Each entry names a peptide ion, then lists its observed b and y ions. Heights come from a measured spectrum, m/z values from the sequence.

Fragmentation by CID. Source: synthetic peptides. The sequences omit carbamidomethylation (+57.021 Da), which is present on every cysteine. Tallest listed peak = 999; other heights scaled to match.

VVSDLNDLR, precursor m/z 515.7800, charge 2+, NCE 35
- (175.119 20) [y1]
- (199.144 220) [b2]
- (286.176 30) [b3]
- (288.203 180) [y2]
- (401.203 40) [b4]
- (403.230 30) [y3]
- (416.712 60) [y7 2+]
- (466.246 40) [y8 2+]
- (630.357 60) [y5]
- (743.357 70) [b7]
- (745.384 60) [y6]
- (832.416 999) [y7]
- (931.484 20) [y8]

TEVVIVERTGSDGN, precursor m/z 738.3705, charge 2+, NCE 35
- (231.098 140) [b2]
- (305.109 94) [y3]
- (330.166 343) [b3]
- (392.141 343) [y4]
- (418.181 31) [y8 2+]
- (429.234 406) [b4]
- (449.163 187) [y5]
- (463.769 62) [b8 2+]
- (467.715 16) [y9 2+]
- (514.293 125) [b9 2+]
- (524.257 265) [y10 2+]
- (542.318 437) [b5]
- (542.803 94) [b10 2+]
- (550.210 640) [y6]
- (573.791 109) [y11 2+]
- (586.320 31) [b11 2+]
- (623.325 343) [y12 2+]
- (641.387 359) [b6]
- (643.833 312) [b12 2+]
- (672.344 453) [b13 2+]
- (687.847 94) [y13 2+]
- (706.311 859) [y7]
- (770.429 250) [b7]
- (835.354 905) [y8]
- (926.531 952) [b8]
- (934.422 999) [y9]
- (1027.578 656) [b9]
- (1047.506 702) [y10]
- (1084.600 656) [b10]
- (1146.575 328) [y11]
- (1171.632 328) [b11]
- (1245.643 94) [y12]
- (1286.659 172) [b12]
- (1343.680 78) [b13]

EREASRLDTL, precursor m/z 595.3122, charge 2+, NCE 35
- (233.150 20) [y2]
- (286.151 30) [b2]
- (365.186 50) [b6 2+]
- (415.194 120) [b3]
- (421.728 20) [b7 2+]
- (461.261 20) [y4]
- (479.241 999) [b8 2+]
- (529.765 130) [b9 2+]
- (530.791 599) [y9 2+]
- (573.263 40) [b5]
- (704.394 20) [y6]
- (775.431 50) [y7]
- (904.473 70) [y8]

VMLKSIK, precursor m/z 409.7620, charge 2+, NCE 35
- (147.113 50) [y1]
- (231.116 210) [b2]
- (294.708 30) [y5 2+]
- (344.200 30) [b3]
- (347.229 80) [y3]
- (360.228 260) [y6 2+]
- (475.324 140) [y4]
- (559.327 10) [b5]
- (588.408 999) [y5]
- (672.411 60) [b6]
- (719.448 190) [y6]

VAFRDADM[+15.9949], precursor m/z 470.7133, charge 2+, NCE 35
- (166.053 150) [y1]
- (171.113 250) [b2]
- (281.080 200) [y2]
- (312.126 30) [y5 2+]
- (318.181 40) [b3]
- (330.677 30) [b6 2+]
- (352.117 50) [y3]
- (385.661 160) [y6 2+]
- (388.190 90) [b7 2+]
- (421.179 220) [y7 2+]
- (589.309 90) [b5]
- (623.245 150) [y5]
- (660.346 250) [b6]
- (770.314 999) [y6]
- (775.373 390) [b7]
- (841.351 150) [y7]

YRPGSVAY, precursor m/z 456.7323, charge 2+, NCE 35
- (182.081 619) [y1]
- (253.118 170) [y2]
- (320.172 390) [b2]
- (352.187 90) [y3]
- (366.195 509) [b7 2+]
- (375.201 50) [y7 2+]
- (417.224 20) [b3]
- (439.219 300) [y4]
- (561.278 40) [b5]
- (593.293 519) [y6]
- (660.346 280) [b6]
- (731.383 999) [b7]

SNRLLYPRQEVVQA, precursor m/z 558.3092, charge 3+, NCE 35
- (218.114 40) [y2]
- (317.182 20) [y3]
- (374.211 20) [b6 2+]
- (463.756 20) [y8 2+]
- (500.788 20) [b8 2+]
- (629.339 50) [b10 2+]
- (678.873 410) [b11 2+]
- (728.407 999) [b12 2+]
- (736.423 20) [y12 2+]
- (747.415 20) [b6]
- (792.436 460) [b13 2+]
- (793.444 90) [y13 2+]

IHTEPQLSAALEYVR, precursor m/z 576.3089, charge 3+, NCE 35
- (175.119 50) [y1]
- (251.150 20) [b2]
- (274.187 120) [y2]
- (340.192 60) [y5 2+]
- (352.198 10) [b3]
- (353.680 40) [b6 2+]
- (375.711 50) [y6 2+]
- (410.222 190) [b7 2+]
- (411.229 40) [y7 2+]
- (437.251 410) [y3]
- (453.738 270) [b8 2+]
- (454.745 130) [y8 2+]
- (481.241 320) [b4]
- (489.256 410) [b9 2+]
- (511.287 110) [y9 2+]
- (524.775 999) [b10 2+]
- (566.293 799) [y4]
- (581.317 20) [b11 2+]
- (623.843 50) [y11 2+]
- (645.838 729) [b12 2+]
- (679.377 559) [y5]
- (688.364 10) [y12 2+]
- (706.352 120) [b6]
- (727.370 440) [b13 2+]
- (738.888 20) [y13 2+]
- (750.414 609) [y6]
- (776.904 559) [b14 2+]
- (819.436 120) [b7]
- (821.452 140) [y7]
- (906.468 20) [b8]
- (908.484 130) [y8]
- (977.505 60) [b9]
- (1021.568 20) [y9]
- (1048.542 130) [b10]